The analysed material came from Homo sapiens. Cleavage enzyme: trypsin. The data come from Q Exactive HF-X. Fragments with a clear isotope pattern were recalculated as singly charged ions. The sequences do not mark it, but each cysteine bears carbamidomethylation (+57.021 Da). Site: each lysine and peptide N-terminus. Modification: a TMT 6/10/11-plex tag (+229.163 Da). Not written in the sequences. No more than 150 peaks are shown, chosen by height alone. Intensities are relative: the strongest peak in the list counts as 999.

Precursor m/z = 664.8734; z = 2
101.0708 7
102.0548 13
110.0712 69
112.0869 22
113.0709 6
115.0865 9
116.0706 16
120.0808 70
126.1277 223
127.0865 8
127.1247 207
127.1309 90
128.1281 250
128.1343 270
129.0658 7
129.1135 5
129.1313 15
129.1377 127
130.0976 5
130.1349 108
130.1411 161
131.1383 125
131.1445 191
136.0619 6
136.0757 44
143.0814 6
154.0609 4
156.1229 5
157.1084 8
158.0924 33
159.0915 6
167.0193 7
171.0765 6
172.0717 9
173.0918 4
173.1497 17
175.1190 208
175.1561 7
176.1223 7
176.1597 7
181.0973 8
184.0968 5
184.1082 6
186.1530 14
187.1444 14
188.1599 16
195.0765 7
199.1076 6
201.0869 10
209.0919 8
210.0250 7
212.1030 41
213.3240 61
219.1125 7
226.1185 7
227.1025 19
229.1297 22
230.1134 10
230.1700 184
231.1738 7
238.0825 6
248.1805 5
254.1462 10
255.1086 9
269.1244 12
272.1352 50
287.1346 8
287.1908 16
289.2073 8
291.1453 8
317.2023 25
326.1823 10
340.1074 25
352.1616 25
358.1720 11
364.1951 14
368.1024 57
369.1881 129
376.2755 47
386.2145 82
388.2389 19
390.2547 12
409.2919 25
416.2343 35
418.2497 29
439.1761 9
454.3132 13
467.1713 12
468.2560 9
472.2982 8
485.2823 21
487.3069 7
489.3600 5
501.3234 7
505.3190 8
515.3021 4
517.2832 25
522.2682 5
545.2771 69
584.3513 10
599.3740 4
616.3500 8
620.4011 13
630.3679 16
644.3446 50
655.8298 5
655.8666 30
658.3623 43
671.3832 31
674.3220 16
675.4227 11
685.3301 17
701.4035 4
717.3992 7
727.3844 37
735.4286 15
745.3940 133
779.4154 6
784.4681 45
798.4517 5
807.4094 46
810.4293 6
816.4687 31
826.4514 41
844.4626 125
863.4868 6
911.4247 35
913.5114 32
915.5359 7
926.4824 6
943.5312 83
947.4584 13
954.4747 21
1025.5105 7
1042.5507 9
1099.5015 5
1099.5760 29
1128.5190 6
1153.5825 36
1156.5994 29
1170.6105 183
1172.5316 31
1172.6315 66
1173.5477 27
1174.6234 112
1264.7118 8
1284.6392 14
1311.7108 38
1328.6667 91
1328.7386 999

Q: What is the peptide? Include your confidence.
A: GEEISVVPNR
ID confidence: 0.99
Next best: none close

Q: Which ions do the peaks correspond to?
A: {"175.12": "y1", "386.21": "y3", "485.28": "y4", "584.35": "y5", "671.38": "y6", "784.47": "y7", "913.51": "y8", "1042.55": "y9", "287.19": "b1", "416.23": "b2", "545.28": "b3", "658.36": "b4", "745.39": "b5", "844.46": "b6", "943.53": "b7", "157.11": "y1-H2O", "158.09": "y1-NH3", "272.14": "y2-NH3", "369.19": "y3-NH3", "468.26": "y4-NH3", "727.38": "b5-H2O", "826.45": "b6-H2O", "388.24": "a2", "517.28": "a3", "630.37": "a4", "717.40": "a5", "816.47": "a6", "915.54": "a7", "655.87": "precursor-H2O++", "1328.74": "precursor", "102.05": "E immonium", "112.09": "R-NH3 immonium", "129.11": "R immonium", "230.17": "whole tag", "126.13": "tag reporter", "127.12": "tag reporter", "127.13": "tag reporter", "128.13": "tag reporter", "128.13": "tag reporter", "129.13": "tag reporter", "129.14": "tag reporter", "130.13": "tag reporter", "130.14": "tag reporter", "131.14": "tag reporter", "131.14": "tag reporter", "176.12": "y1 13C", "231.17": "whole tag 13C"}

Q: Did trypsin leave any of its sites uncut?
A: There are none.

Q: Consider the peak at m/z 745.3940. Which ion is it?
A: It is b5 at m/z 745.3940: the first 5 residues (GEEIS), charge 1+.

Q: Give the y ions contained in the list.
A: y1, y3, y4, y5, y6, y7, y8 and y9.

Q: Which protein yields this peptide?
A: Interleukin-36 receptor antagonist protein (IL36RN, Q9UBH0), residues 39 to 48.